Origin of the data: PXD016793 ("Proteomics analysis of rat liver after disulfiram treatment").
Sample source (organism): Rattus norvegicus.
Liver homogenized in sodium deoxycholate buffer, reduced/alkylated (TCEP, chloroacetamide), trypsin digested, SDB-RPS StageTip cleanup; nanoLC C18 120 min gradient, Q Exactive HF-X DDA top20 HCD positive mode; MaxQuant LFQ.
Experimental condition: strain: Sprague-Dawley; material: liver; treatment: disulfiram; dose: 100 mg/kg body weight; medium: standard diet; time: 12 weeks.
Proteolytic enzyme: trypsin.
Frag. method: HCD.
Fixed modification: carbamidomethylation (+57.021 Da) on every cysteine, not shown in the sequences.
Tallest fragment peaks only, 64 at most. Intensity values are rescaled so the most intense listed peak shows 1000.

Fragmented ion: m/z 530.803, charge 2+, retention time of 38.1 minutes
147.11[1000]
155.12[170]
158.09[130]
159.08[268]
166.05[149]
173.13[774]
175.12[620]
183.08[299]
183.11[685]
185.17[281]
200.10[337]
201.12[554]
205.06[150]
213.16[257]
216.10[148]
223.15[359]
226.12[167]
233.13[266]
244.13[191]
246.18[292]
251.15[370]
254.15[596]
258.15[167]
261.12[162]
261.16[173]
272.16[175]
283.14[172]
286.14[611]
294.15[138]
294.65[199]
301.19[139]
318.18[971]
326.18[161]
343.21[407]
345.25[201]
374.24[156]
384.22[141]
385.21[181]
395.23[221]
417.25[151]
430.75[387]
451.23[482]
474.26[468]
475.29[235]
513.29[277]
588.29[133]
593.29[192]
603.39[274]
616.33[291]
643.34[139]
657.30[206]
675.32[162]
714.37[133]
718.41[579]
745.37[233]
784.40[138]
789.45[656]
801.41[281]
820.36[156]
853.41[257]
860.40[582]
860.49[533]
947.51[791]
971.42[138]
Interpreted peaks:
m/z 147.11: y1
m/z 374.24: y3
m/z 475.29: y4
m/z 603.39: y5
m/z 718.41: y6
m/z 789.45: y7
m/z 395.23: y7^2
m/z 860.49: y8
m/z 430.75: y8^2
m/z 947.51: y9
m/z 474.26: y9^2
m/z 201.12: b2
m/z 272.16: b3
m/z 801.41: b8
m/z 183.11: b2-18
m/z 254.15: b3-18
m/z 784.40: b8-17
m/z 173.13: a2
m/z 159.08: int(SA)
m/z 216.10: int(TN)
m/z 244.13: int(DK)
Hits:
  LSAADKTNIK (prob. 99%)
Modifications: none; Theoretical neutral mass: 1059.5924 Da; Share of listed intensity explained: 45%; Measured neutral mass: 1059.591 Da; Termini: one end was not made by the enzyme; Stretches of unproven order: none